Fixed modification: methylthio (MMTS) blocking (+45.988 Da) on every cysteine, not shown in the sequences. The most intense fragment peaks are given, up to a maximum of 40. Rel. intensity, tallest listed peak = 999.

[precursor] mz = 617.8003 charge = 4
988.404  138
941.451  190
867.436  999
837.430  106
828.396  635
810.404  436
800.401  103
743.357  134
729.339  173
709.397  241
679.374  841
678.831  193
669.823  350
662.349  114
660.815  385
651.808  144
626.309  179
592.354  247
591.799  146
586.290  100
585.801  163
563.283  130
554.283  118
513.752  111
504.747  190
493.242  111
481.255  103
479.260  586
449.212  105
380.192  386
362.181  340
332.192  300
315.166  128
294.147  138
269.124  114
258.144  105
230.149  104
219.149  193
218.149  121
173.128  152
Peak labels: nothing assigned
Peptide: unknown

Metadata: The origin of the sample is Saccharomyces cerevisiae. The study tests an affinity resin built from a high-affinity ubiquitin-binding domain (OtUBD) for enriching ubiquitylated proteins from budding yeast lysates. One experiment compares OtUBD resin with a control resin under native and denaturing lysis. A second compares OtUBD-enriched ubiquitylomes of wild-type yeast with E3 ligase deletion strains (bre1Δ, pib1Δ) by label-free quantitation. Sample conditions: material: whole cell lysate, affinity pulldown eluate; medium: YPD; time: mid-exponential phase. Protease for the digest: trypsin. The mass spectrometer was Q Exactive.